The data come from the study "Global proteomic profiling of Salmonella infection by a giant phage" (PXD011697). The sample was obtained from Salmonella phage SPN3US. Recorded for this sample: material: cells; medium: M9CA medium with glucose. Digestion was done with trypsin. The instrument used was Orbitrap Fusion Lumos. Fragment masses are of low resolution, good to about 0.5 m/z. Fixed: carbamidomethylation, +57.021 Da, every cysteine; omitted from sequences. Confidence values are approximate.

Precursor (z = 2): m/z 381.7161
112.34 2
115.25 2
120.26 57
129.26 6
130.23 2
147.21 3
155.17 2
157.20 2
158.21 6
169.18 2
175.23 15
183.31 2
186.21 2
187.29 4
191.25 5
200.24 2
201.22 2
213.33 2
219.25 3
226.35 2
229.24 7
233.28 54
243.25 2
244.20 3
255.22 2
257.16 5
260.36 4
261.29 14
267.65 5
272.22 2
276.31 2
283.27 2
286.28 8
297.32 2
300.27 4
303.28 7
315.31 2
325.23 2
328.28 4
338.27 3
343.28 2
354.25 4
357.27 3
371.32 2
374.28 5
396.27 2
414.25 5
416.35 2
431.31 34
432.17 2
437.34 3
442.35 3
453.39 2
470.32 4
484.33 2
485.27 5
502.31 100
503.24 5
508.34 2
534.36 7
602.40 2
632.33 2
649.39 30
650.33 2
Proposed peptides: {"LFAGAGAR": "high"}
Modifications: none
Calculated monoisotopic mass: 761.4184 Da
Matched intensity: 74%
Bonds covered: 6 of 7
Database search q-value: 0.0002
Precursor neutral mass: 761.418 Da
Labelled peaks:
* 175.23 = y1
* 303.28 = y3
* 374.28 = y4
* 431.31 = y5
* 502.31 = y6
* 649.39 = y7
* 261.29 = b2
* 157.20 = y1-H2O
* 229.24 = y2-NH3
* 286.28 = y3-NH3
* 357.27 = y4-NH3
* 414.25 = y5-NH3
* 485.27 = y6-NH3
* 243.25 = b2-H2O
* 371.32 = b4-H2O
* 442.35 = b5-H2O
* 233.28 = a2
* 120.26 = Imm-F
* 432.17 = y5 isotope
* 503.24 = y6 isotope
* 650.33 = y7 isotope